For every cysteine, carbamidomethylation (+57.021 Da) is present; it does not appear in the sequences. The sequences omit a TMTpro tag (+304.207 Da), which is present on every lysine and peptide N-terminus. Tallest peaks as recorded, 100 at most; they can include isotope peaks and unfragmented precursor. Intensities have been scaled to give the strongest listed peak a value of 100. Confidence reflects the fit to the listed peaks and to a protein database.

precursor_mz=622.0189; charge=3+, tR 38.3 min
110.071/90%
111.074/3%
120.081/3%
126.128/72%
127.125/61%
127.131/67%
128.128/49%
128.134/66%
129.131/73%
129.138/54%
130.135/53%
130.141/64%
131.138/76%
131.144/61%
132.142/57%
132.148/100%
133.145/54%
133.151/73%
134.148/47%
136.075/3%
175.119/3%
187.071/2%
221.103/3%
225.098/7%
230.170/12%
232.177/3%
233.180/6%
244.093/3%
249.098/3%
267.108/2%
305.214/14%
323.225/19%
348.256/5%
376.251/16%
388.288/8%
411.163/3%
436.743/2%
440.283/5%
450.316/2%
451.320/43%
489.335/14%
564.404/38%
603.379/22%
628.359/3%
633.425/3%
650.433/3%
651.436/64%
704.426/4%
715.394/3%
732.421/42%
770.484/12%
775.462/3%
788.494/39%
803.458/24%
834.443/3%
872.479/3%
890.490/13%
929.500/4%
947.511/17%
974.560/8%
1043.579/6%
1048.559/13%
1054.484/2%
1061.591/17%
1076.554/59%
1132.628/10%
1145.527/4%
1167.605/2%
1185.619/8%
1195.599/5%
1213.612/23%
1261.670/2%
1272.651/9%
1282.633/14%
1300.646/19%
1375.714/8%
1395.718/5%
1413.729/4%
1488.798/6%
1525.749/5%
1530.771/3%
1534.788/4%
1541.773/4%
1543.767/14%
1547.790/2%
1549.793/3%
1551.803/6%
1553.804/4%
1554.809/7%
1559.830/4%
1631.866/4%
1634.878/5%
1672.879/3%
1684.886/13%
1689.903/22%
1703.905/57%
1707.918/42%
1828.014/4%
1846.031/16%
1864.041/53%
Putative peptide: ALNEASGEHSLK [near certain, 99%]
Calculated monoisotopic mass: 1863.0347 Da
Precursor mass error: +0.1 ppm
Share of listed intensity explained: 85%
Cleavages seen: 11 of 11
Source protein: Phosphodiesterase (Pde1a, A0A8I5Y792)
Residues: 189-200
Neutral mass: 1863.035 Da
Identified fragments:
- 132.148: reporter
- 110.071: Imm-H
- 131.138: reporter
- 133.151: reporter
- 129.131: reporter
- 126.128: reporter
- 127.131: reporter
- 128.134: reporter
- 651.436: y3+
- 130.141: reporter
- 131.144: reporter
- 127.125: reporter
- 1076.554: b8+
- 132.142: reporter
- 129.138: reporter
- 133.145: reporter
- 130.135: reporter
- 1864.041: prec+
- 128.128: reporter
- 134.148: reporter
- 451.320: y1+
- 732.421: b4+
- 788.494: y4+
- 564.404: y2+
- 803.458: b5+
- 1213.612: b9+
- 603.379: b3+
- 1300.646: b10+
- 947.511: b7+
- 1061.591: y7+
- 376.251: b1+
- 305.214: tag ion
- 489.335: b2+
- 1282.633: b10-H2O+
- 1048.559: a8+
- 890.490: b6+
- 770.484: y4-H2O+
- 1132.628: y8+
- 1272.651: a10+
- 974.560: y6+
- 1185.619: a9+
- 1375.714: y10+
- 225.098: internal-HS
- 1488.798: y11+
- 1043.579: y7-H2O+
- 348.256: a1+
- 1395.718: b11-H2O+
- 1195.599: b9-H2O+
- 1413.729: b11+
- 929.500: b7-H2O+
- 704.426: a4+
- 715.394: b4-NH3+
- 111.074: Imm-H iso1
- 633.425: y3-H2O+
- 244.093: internal-NE
- 411.163: internal-SGEH
- 775.462: a5+
- 872.479: b6-H2O+
- 249.098: internal-EH-H2O
- 1261.670: y9+
- 187.071: internal-GE
- 267.108: internal-EH

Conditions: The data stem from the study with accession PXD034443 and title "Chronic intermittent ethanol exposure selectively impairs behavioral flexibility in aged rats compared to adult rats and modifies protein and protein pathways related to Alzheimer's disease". Taxonomy: Rattus norvegicus. Protease used: trypsin. Measured on Q Exactive HF.